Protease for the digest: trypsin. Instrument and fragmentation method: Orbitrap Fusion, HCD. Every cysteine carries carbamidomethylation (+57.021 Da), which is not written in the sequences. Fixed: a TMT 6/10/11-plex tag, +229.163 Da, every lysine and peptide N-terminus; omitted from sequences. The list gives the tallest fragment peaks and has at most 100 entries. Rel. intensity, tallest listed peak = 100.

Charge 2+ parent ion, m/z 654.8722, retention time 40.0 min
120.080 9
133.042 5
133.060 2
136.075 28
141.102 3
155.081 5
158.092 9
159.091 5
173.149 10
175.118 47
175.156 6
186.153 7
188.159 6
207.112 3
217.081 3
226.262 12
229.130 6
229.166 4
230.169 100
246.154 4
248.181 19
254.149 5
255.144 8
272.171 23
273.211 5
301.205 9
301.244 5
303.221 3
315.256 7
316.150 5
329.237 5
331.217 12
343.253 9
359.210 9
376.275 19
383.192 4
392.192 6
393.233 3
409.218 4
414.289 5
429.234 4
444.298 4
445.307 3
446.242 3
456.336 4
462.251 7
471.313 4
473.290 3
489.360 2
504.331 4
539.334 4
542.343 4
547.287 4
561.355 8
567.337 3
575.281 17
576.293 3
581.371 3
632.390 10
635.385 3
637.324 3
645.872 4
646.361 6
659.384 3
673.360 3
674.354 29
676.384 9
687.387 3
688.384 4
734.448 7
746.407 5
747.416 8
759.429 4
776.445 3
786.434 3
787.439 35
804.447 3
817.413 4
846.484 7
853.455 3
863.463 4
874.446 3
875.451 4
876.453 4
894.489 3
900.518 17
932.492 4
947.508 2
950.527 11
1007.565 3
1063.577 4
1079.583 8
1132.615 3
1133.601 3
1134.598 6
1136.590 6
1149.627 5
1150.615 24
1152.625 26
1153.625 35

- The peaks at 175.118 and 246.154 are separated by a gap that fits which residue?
  Subtraction gives 71.036, which matches the residue mass of alanine (A) (71.037).

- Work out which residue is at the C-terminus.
  Residue: arginine (R).

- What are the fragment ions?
  175.118 y1 +R, 246.154 y2 +A, 409.218 y3 +Y, 635.385 y5 +LI, 734.448 y6 +V, 950.527 y8 +SE, 359.210 b1 +E, 446.242 b2 +S, 575.281 b3 +E, 674.354 b4 +V, 787.439 b5 +L, 900.518 b6 +I, 1063.577 b7 +Y, 1134.598 b8 +A, 158.092 y1-NH3, 229.130 y2-NH3, 392.192 y3-NH3, 331.217 a1, 547.287 a3, 645.872 parent-H2O 2+, 646.361 parent-NH3 2+, 316.150 int(SEV), 429.234 int(SEVL), 136.075 Y immonium, 230.169 cleaved tag

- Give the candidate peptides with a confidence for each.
  ESEVLIYAR [near certain, 99%]

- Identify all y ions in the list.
  y1, y2, y3, y5, y6 and y8.

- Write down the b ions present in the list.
  b1, b2, b3, b4, b5, b6, b7 and b8.